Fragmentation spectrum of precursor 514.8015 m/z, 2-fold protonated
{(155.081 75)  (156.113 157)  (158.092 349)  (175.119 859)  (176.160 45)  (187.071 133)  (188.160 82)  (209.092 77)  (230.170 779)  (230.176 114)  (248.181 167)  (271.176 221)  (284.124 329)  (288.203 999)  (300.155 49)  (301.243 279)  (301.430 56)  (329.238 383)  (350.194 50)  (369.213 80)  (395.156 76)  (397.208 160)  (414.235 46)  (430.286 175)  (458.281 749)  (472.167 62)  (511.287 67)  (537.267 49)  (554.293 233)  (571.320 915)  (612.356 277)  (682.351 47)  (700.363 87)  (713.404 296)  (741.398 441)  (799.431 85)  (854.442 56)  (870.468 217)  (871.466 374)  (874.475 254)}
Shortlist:
- [TMT6plex]-VEPGELR | 99%
PTMs: a TMT 6/10/11-plex tag on the N-terminus
Monoisotopic mass: 1027.5865 Da
Explained intensity: 79%
Backbone bonds with an ion: 5 of 6
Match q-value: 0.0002
Source protein: Hyaluronan and proteoglycan link protein 2 (Hapln2, Q9ESM3)
Position in protein: 74-80
Neutral mass: 1027.588 Da
Matched peaks:
{(155.081 75)(int(PG))  (156.113 157)(unknown)  (158.092 349)(y1-NH3)  (175.119 859)(y1)  (176.160 45)(unknown)  (187.071 133)(int(GE))  (188.160 82)(unknown)  (209.092 77)(unknown)  (230.170 779)(cleaved tag)  (230.176 114)(unknown)  (248.181 167)(unknown)  (271.176 221)(y2-NH3)  (284.124 329)(int(EPG))  (288.203 999)(y2)  (300.155 49)(int(GEL))  (301.243 279)(a1)  (301.430 56)(unknown)  (329.238 383)(b1)  (350.194 50)(unknown)  (369.213 80)(unknown)  (395.156 76)(unknown)  (397.208 160)(int(PGEL))  (414.235 46)(unknown)  (430.286 175)(a2)  (458.281 749)(b2)  (472.167 62)(unknown)  (511.287 67)(unknown)  (537.267 49)(unknown)  (554.293 233)(y5-NH3)  (571.320 915)(y5)  (612.356 277)(b4)  (682.351 47)(y6-H2O)  (700.363 87)(y6)  (713.404 296)(a5)  (741.398 441)(b5)  (799.431 85)(unknown)  (854.442 56)(unknown)  (870.468 217)(unknown)  (871.466 374)(unknown)  (874.475 254)(unknown)}

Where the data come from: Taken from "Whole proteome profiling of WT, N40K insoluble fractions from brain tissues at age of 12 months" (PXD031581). Source species: Mus musculus. Experimental condition: run type: fraction series; material: hippocampus; time: 12 months of age; extract: RIPA-insoluble fraction (8 M urea, 2% SDS); tmt mix: wild type and N40K transgenic; fraction: 25. Peptides were produced with trypsin as the protease. The measurements used Q Exactive HF as the mass spectrometer and HCD for fragmentation.